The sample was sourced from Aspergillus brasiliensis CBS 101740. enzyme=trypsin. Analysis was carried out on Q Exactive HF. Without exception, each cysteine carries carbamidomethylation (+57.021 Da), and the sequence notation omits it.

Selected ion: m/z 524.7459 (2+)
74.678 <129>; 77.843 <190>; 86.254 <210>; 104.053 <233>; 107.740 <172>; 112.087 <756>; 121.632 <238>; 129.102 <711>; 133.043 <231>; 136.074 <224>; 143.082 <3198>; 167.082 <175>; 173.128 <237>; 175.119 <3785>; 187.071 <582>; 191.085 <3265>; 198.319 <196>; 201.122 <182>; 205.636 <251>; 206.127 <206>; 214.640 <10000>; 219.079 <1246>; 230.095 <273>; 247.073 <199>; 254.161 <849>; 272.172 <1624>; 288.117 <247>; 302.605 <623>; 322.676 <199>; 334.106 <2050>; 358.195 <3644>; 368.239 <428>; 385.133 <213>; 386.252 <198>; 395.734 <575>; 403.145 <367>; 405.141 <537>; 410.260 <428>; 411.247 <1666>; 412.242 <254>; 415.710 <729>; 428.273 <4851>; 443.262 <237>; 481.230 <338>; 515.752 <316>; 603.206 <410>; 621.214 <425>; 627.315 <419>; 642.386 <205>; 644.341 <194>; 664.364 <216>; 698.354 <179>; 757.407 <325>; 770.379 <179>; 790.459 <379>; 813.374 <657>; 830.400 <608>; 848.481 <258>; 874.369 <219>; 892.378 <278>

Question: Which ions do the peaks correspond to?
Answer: 175.119 y1 +R; 428.273 y3 +PR; 644.341 y5 +TD; 322.676 y5 2+; 358.195 y6 2+ +A; 830.400 y7 +D; 415.710 y7 2+; 481.230 y8 2+ +M; 219.079 b2 +SM; 334.106 b3 +D; 405.141 b4 +A; 621.214 b6 +TD; 874.369 b8 +PR; 410.260 y3-H2O; 411.247 y3-NH3; 627.315 y5-NH3; 698.354 y6-NH3; 813.374 y7-NH3; 603.206 b6-H2O; 191.085 a2; 187.071 int. DA; 247.073 int. MD; 254.161 int. PR; 288.117 int. DAT; 403.145 int. DATD; 104.053 M immonium; 112.087 R-NH3 immonium

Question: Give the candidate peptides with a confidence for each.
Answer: SMDATDPRR
Est. probability: 99%
Not ruled out: none

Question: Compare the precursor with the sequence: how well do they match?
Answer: Theory gives m/z 524.7456; the error is then +0.5 ppm.

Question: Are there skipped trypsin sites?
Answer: Cleavage was missed after R8, for a total of 1.

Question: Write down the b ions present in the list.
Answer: b2, b3, b4, b6 and b8.